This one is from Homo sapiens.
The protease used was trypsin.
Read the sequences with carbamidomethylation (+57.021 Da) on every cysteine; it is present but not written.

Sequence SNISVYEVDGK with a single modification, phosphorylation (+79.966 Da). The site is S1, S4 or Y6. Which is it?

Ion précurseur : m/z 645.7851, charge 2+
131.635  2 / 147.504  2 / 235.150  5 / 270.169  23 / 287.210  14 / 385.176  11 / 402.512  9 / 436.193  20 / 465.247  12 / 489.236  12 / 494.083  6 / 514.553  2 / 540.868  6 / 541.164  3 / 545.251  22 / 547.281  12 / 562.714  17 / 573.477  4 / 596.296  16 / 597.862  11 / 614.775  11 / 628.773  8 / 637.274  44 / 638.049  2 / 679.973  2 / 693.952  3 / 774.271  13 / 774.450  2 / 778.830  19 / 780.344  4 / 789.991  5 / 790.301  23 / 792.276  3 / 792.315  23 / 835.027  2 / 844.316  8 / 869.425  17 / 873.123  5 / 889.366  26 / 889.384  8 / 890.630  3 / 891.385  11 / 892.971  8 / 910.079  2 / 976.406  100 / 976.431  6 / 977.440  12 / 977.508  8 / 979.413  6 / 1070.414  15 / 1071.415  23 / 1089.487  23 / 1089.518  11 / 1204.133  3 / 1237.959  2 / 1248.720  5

Localized to Y6: SNISVY(ph)EVDGK. Placement on Y6 fits y6 at 790.301 and y7 at 889.366; placement on S4 does not. Y6 accounts for y7 at 889.366, y8 at 976.406 and y9 at 1089.487, which S1 cannot do.

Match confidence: confident
Interpreted peaks:
mz,ion
385.176,b4-NH3
545.251,y9 2+
547.281,y5
637.274,precursor-NH3 2+
790.301,y6
889.366,y7
976.406,y8
1070.414,b9-NH3
1089.487,y9